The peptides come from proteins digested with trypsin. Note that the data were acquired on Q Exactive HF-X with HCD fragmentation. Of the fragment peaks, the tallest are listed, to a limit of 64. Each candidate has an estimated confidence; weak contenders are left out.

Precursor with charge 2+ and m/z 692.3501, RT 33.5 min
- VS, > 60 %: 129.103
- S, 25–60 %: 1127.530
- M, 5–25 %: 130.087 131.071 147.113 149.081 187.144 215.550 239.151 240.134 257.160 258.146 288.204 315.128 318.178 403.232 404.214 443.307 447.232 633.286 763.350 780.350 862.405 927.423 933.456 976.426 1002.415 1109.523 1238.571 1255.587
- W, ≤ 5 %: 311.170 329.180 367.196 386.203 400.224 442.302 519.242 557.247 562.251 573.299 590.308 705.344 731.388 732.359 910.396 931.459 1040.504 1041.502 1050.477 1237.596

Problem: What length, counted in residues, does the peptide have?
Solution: A total of 11 residues.

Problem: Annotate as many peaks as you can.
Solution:
y1 +K	147.11
y3 +EQ	404.21
y4 +D	519.24
y5 +N	633.29
y6 +F	780.35
y7 +F	927.42
y8 +I	1040.50
y9 +S	1127.53
y10 +Q	1255.59
b2 +KQ	257.16
b9	1109.52
b10 +Q	1237.60
y1-H2O	129.10
y1-NH3	130.09
y2-NH3	258.15
y3-H2O	386.20
y7-NH3	910.40
y10-NH3	1238.57
b2-H2O	239.15
b2-NH3	240.13
internal QSI-H2O	311.17
internal QSI	329.18
y8 M+1	1041.50

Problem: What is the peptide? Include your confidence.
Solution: KQSIFFNDEQK
Probability correct: 0.99

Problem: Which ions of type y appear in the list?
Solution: y1, y3, y4, y5, y6, y7, y8, y9 and y10.